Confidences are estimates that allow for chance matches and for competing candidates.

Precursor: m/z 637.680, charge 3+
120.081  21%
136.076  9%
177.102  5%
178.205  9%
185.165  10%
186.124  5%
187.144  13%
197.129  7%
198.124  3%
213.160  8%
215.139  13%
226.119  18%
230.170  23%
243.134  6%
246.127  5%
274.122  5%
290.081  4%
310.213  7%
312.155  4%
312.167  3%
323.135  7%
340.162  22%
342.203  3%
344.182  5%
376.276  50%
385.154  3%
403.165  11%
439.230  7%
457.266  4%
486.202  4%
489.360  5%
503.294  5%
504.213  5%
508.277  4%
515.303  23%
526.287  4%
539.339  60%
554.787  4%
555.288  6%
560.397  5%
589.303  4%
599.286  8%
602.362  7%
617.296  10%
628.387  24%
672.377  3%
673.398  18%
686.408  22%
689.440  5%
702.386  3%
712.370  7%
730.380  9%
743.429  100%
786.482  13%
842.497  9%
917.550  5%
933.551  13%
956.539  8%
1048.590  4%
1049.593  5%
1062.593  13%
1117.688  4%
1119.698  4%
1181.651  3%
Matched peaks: 376.276: y1 +K[TMT6plex], 539.339: y2 +Y, 686.408: y3 +F, 743.429: y4 +G, 842.497: y5 +V, 956.539: y6 +N, 1181.651: y8 +PQ, 215.139: b2 +IT, 457.266: b4 +LE, 617.296: b5 +C[Carbamidomethyl], 730.380: b6 +L, 197.129: b2-H2O, 310.213: b3-H2O, 599.286: b5-H2O, 712.370: b6-H2O, 187.144: a2, 589.303: a5, 702.386: a6, 198.124: int PQ-CO, 226.119: int PQ, 243.134: int LE, 246.127: int C[Carbamidomethyl]L-CO, 274.122: int C[Carbamidomethyl]L, 290.081: int EC[Carbamidomethyl], 340.162: int PQN, 344.182: int TLE, 385.154: int LEC[Carbamidomethyl]-H2O, 403.165: int LEC[Carbamidomethyl], 439.230: int PQNV, 504.213: int TLEC[Carbamidomethyl], 120.081: immonium F, 136.076: immonium Y, 230.170: cleaved tag
Top candidate: ITLEC[Carbamidomethyl]LPQNVGFYK[TMT6plex]
Confidence in the match: 99%
Molecular formula: C85[13C]4H140N19[15N]O24S
Calculated mass: 1910.0175 Da
Bonds covered: 10 of 13
From protein: Glucosamine 6-phosphate N-acetyltransferase (Gnpnat1, Q9JK38)
Protein positions: 153-166
Neutral mass: 1910.018 Da
Residues the ladder does not order: I1-T2, L3-E4, P7-Q8

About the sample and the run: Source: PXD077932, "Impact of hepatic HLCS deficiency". Species of origin: Mus musculus. Recorded for this sample: run type: fraction series; material: liver; genotype: Hlcs floxed; time: 24 h fasted; tmt mix: eGFP-injected control and iCre-injected Hlcs liver knockout; fraction: 6. Proteolysis: trypsin. Acquisition details: instrument Orbitrap Fusion Lumos, fragmentation HCD.